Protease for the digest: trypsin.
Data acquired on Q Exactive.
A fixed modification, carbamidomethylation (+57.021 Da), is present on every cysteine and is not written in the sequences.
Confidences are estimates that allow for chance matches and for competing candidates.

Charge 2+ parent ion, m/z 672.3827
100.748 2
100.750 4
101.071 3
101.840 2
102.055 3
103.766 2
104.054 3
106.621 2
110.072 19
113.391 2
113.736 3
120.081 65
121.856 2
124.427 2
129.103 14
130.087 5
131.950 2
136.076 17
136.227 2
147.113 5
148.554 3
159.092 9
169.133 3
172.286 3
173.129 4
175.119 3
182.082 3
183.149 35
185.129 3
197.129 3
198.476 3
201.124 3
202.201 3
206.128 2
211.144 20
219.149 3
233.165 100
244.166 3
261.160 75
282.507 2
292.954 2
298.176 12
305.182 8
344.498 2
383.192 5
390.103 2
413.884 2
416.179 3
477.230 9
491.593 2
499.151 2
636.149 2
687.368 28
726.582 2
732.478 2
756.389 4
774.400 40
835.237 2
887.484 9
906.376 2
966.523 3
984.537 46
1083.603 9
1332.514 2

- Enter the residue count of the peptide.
  The peptide is 13 residues long.

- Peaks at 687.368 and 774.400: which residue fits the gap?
  It works out to 87.032, which fits serine (S) (residue mass 87.032).

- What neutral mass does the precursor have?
  It comes to 1342.751 Da, via (m/z − 1.00728) × 2.

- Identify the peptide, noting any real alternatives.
  FIVPISPLGDASK
Estimated confidence: 0.99

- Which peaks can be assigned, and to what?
  120.08 is F immonium | 129.10 is y1-H2O | 130.09 is y1-NH3 | 147.11 is y1 | 169.13 is internal VP-CO | 173.13 is internal IS-CO | 183.15 is internal PI-CO | 197.13 is internal VP | 201.12 is internal IS | 211.14 is internal PI | 233.17 is a2 | 261.16 is b2 | 298.18 is internal PIS | 305.18 is y3 | 383.19 is internal PLGD | 477.23 is y5 | 687.37 is y7 | 756.39 is y8-H2O | 774.40 is y8 | 887.48 is y9 | 966.52 is y10-H2O | 984.54 is y10 | 1083.60 is y11

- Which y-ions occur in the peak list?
  y1, y3, y5, y7, y8, y9, y10 and y11.

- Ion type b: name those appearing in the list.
  b2.

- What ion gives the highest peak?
  m/z 233.165 is due to a2, that is, the first 2 residues (FI), charge 1+, minus CO.